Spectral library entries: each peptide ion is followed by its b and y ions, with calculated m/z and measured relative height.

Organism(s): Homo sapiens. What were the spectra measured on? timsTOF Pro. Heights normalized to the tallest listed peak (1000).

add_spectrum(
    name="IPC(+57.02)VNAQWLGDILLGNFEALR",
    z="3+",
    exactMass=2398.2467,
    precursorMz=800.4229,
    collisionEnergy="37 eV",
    mz_values=np.array([318.179, 403.711, 584.286, 635.351, 655.323, 659.362, 749.394, 783.382, 806.416, 919.500, 969.461, 1032.584, 1254.594, 1367.678]),
    intensity_values=np.array([919, 868, 949, 1000, 364, 364, 889, 404, 545, 465, 515, 313, 374, 565]),
    label=["y5^2", "y7^2", "b5", "y5", "b6", "y12^2", "y6", "b7", "y7", "y8", "b8", "y9", "b11", "b12"]
)

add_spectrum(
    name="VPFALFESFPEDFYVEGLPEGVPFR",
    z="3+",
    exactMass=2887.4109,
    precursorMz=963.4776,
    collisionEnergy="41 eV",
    mz_values=np.array([322.187, 401.216, 415.234, 419.240, 518.309, 528.318, 575.330, 675.386, 681.856, 704.373, 801.425, 804.429, 891.461, 914.509, 971.531, 1038.530, 1100.573, 1199.642, 1379.652, 1526.720]),
    intensity_values=np.array([613, 618, 407, 240, 279, 407, 353, 588, 441, 441, 647, 353, 353, 299, 323, 270, 1000, 211, 201, 44]),
    label=["y2", "y7^2", "b4", "y3", "y4", "b5", "y5", "b6", "y12^2", "y6", "y7", "b7", "b8", "y8", "y9", "b9", "y10", "y11", "b12", "b13"]
)

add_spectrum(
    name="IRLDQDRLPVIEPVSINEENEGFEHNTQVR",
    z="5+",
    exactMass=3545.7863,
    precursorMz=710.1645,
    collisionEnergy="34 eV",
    mz_values=np.array([274.187, 371.198, 377.701, 402.246, 442.223, 449.249, 498.303, 503.294, 505.791, 515.757, 544.268, 554.317, 603.851, 617.337, 626.362, 660.393, 724.915, 730.332, 741.389, 754.395, 773.441, 794.853, 822.975, 851.874, 866.491, 883.438, 897.490, 923.033, 951.932, 1001.467, 1030.506, 1044.576, 1087.528, 1459.656]),
    intensity_values=np.array([569, 647, 797, 412, 431, 778, 699, 497, 641, 771, 1000, 327, 569, 177, 261, 869, 582, 484, 464, 510, 471, 471, 765, 373, 425, 438, 699, 425, 340, 405, 261, 510, 438, 418]),
    label=["y2", "b6^2", "y6^2", "y3", "y7^2", "b7^2", "b4", "y4", "b8^2", "y8^2", "y9^2", "b9^2", "b10^2", "y5", "b5", "b11^2", "b12^2", "y12^2", "b6", "y6", "b13^2", "y13^2", "b14^2", "y14^2", "b15^2", "y7", "b7", "b16^2", "y16^2", "y17^2", "y8", "b18^2", "y9", "y12"]
)

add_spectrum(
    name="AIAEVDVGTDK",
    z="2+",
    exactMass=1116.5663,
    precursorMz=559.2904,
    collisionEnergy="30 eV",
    mz_values=np.array([363.187, 420.209, 519.277, 634.304, 733.373, 862.415, 933.452]),
    intensity_values=np.array([246, 385, 700, 508, 723, 300, 1000]),
    label=["y3", "y4", "y5", "y6", "y7", "y8", "y9"]
)